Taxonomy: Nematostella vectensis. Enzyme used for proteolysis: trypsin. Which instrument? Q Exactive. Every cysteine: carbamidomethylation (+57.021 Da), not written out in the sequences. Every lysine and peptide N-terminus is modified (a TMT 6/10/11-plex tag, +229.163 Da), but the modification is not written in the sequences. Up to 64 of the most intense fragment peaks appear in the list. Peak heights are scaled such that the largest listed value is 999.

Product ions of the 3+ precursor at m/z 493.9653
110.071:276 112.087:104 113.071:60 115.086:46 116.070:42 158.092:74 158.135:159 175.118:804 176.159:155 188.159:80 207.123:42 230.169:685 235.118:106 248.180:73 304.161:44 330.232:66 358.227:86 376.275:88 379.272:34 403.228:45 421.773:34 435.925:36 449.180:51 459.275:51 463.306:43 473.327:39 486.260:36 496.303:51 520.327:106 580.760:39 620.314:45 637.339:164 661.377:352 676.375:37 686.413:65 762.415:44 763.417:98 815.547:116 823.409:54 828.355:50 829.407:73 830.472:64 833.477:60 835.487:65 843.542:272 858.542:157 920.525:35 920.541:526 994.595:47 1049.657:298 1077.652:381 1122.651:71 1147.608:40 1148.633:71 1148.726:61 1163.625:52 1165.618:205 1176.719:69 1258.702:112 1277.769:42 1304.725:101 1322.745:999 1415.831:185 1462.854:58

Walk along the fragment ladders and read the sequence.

For the precursor at m/z 493.9653 in charge state 3+, the neutral mass is 1478.874 Da.

y-ion series, C-terminus onward, starting at 19.018 (water plus a proton):
y1 175.118: +156.100 = R
y2 304.161: +129.043 = E
y3 403.228: +99.067 = V
y5 637.339: +234.111 = a mass that would fit A + Y, or F + S, or H + P
y6 994.595: +357.256 = K(+229.16)
y7 1122.651: +128.056 = Q
From the last y ion up to MH+: 357.23 = Q with the terminal +229.16

The b ladder begins at 1.007 (a proton) and is read from the N-terminus:
b1 358.227: +357.220 = Q with the terminal +229.16
b3 843.542: +485.315 = a mass that would fit K(+229.16) + Q
b5 1077.652: +234.110 = a mass that would fit A + Y, or F + S, or H + P
b6 1176.719: +99.067 = V
Subtracting water and the last b ion from MH+: 285.15 = a mass that would fit E + R, or V + W

From these steps alone: QQK[234.110 Da]VER.

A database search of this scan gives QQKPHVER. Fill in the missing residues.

PH accounts for the 234.110 gap (calc. 234.112).
The peptide's calculated mass is 1478.872 Da.

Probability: 99%
Peak assignments:
| m/z | ion |
|---|---|
| 110.071 | imm(H) |
| 112.087 | imm(R-NH3) |
| 158.092 | y1-NH3+ |
| 175.118 | y1+ |
| 230.169 | whole tag |
| 304.161 | y2+ |
| 330.232 | a1+ |
| 358.227 | b1+ |
| 403.228 | y3+ |
| 620.314 | y5-NH3+ |
| 637.339 | y5+ |
| 815.547 | a3+ |
| 843.542 | b3+ |
| 994.595 | y6+ |
| 1049.657 | a5+ |
| 1077.652 | b5+ |
| 1122.651 | y7+ |
| 1148.726 | a6+ |
| 1176.719 | b6+ |